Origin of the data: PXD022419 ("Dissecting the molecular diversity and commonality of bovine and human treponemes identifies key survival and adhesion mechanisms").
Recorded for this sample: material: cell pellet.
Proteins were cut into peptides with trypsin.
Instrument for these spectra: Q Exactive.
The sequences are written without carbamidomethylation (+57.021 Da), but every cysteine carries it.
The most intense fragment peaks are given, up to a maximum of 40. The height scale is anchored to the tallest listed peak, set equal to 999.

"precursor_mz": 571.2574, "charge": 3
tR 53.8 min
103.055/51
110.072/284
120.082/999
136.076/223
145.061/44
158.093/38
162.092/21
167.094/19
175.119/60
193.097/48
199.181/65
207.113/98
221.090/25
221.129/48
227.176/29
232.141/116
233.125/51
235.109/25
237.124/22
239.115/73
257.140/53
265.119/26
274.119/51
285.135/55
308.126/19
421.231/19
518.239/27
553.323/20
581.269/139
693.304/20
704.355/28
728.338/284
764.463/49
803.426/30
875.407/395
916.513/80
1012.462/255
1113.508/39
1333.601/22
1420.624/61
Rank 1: GSFSGYTHFFGYEGR
Reliability: 0.99
Not ruled out: none
Formula: C80H102N20O23
Explained intensity: 86%
Measured neutral mass: 1710.750 Da
Order taken from the database: G1-S2, G5-Y6, G11-E13
Fragment matches:
y1 +R: 175.119
y2 +G: 232.141
y5 +GYE: 581.269
y6 +F: 728.338
y7 +F: 875.407
y8 +H: 1012.462
y9 +T: 1113.508
y11 +GY: 1333.601
y12 +S: 1420.624
b2 +GS: 145.061
y1-NH3: 158.093
b3-H2O: 274.119
internal GY-CO: 193.097
internal SF-CO: 207.113
internal GY: 221.090
internal SF: 235.109
internal YT-CO: 237.124
internal TH: 239.115
internal HF-CO: 257.140
internal YT: 265.119
internal HF: 285.135
internal SGY: 308.126
imm. H: 110.072
imm. F: 120.082
imm. Y: 136.076